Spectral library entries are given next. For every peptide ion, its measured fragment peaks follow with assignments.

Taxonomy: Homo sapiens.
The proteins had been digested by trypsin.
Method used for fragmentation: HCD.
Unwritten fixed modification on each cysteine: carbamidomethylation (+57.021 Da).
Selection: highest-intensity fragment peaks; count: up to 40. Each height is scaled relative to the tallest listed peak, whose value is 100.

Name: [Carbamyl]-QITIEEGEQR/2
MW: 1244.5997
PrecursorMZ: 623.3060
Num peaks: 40
129.066 7
129.102 13
136.076 4
144.077 19 a_1
172.071 100 b_1
175.119 7 y_1
187.143 10 int IT-CO
196.146 3
200.103 5
214.155 6
215.139 4 int IT
223.108 4
226.118 3
240.134 6
243.135 4 int IE
255.149 3
274.187 3
285.155 28 b_2
286.153 4 y_2-NH3
303.177 19 y_2
310.177 5
313.187 11
351.166 26
368.193 35 b_3-H2O
369.179 6 b_3-NH3
386.201 11 b_3
413.295 3
423.259 3
436.250 4
481.277 7 b_4-H2O
489.242 32 y_4
508.287 7
618.285 32 y_5
729.306 6
747.326 93 y_6
813.409 5
860.408 56 y_7
944.450 6
961.457 79 y_8
1074.537 38 y_9
Estimated confidence: 99%

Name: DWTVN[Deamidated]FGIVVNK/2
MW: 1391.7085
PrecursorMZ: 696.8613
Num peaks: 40
120.081 20 F immonium
129.102 24 y_1-H2O
130.065 51
132.081 16
136.076 23
143.045 26
147.113 18 y_1
171.113 17 int GI
173.129 31 int TV-CO
187.087 22
199.181 13
201.123 17 int TV
261.156 51 y_2
268.093 36
274.119 100 a_2
284.103 32 b_2-H2O
286.104 29
301.895 22
302.114 77 b_2
320.124 15 int N[Deamidated]FG
360.224 45 y_3
385.151 62 b_3-H2O
403.161 35 b_3
428.178 23
433.208 17 int N[Deamidated]FGI
459.293 39 y_4
484.220 14 b_4-H2O
504.283 13
532.278 30
541.263 16
626.399 65
629.398 32 y_6
631.346 18
739.484 26
776.466 36 y_7
852.567 67
891.494 100 y_8
990.564 38 y_9
1091.611 37 y_10
1194.721 16
Estimated confidence: 99%

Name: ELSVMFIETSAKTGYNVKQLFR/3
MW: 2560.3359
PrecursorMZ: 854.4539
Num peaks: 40
129.102 16
159.112 14 int SV-CO
175.119 12 y_1
187.107 10 int SV
197.128 20
215.139 86 a_2
225.123 23 b_2-H2O
243.133 34 b_2
251.121 10 int MF-CO
279.116 14 int MF
294.144 23
312.154 57 b_3-H2O
318.148 10 int SVM
330.165 22 b_3
365.217 22
383.228 18
393.212 27
411.223 64 b_4-H2O
542.263 24 b_5-H2O
560.278 10 b_5
563.329 18 y_4
677.384 10 y_11++
689.331 12 b_6-H2O
691.425 19 y_5
712.043 11
712.902 12 y_12++
756.418 17 y_13++
806.942 42 y_14++
862.458 16 y_15-H2O++
871.463 68 y_15++
904.535 14 y_7
928.006 71 y_16++
993.034 11 y_17-NH3++
1001.540 100 y_17++
1067.062 98 y_18++
1116.594 20 y_19++
1124.620 34 y_9
1160.110 55 y_20++
1225.667 52 y_10
1353.763 17 y_11
Estimated confidence: 99%

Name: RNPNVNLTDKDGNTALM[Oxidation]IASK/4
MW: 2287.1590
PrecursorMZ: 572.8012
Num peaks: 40
200.141 15 int NL-CO
228.136 14 int NL
234.147 17 y_2
241.629 17 b_4++
271.153 24 b_2
291.164 19 b_5++
305.183 14 y_3
314.161 13
315.165 19
348.185 16 b_6++
404.728 21 b_7++
418.269 12 y_4
446.738 12 b_8-NH3++
482.251 66 b_4
508.257 12
514.259 12
564.046 12
564.292 30 b_5-NH3
564.541 17
565.307 35 y_5
568.544 13 p-NH3++++
568.797 14 p-NH3++++ isotope
569.050 15 p-NH3++++ 2nd isotope
581.319 40 b_5
678.391 100 y_6
679.877 11
680.385 15
690.351 15 y_13++
695.363 53 b_6
719.862 23 b_13++
731.870 15 y_14-H2O++
732.369 18 y_14-H2O++ isotope
740.874 58 y_14++
749.426 21 y_7
761.380 22 b_14-H2O++
761.877 29 b_14-NH3++
770.888 17
797.411 27 y_15++
806.402 13
854.439 25 y_16++
Estimated confidence: 99%

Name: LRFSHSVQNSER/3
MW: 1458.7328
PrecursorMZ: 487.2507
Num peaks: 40
101.071 10 Q immonium
110.071 51 H immonium
120.081 40 F immonium
129.102 11
136.076 9
137.116 9
159.113 19
170.092 11
175.119 37 y_1
185.164 21
193.108 12
196.921 10
218.095 9
253.165 12 b_2-NH3
298.176 12
307.181 100
321.179 44 b_5++
330.192 11
341.692 11
350.697 19
355.689 39 b_6-H2O++
364.695 49 b_6++
391.192 12 y_3
391.226 27
400.231 10 b_3-NH3
481.248 15 p-H2O+++
481.581 19 p-H2O+++ isotope
504.291 24 b_4
505.235 44 y_4
613.356 13 a_5
615.284 13 y_5-H2O
616.266 27 y_5-NH3
633.294 76 y_5
641.351 23 b_5
697.322 17
705.419 9
728.383 11 b_6
732.362 29 y_6
761.322 17
819.394 28 y_7
Estimated confidence: 99%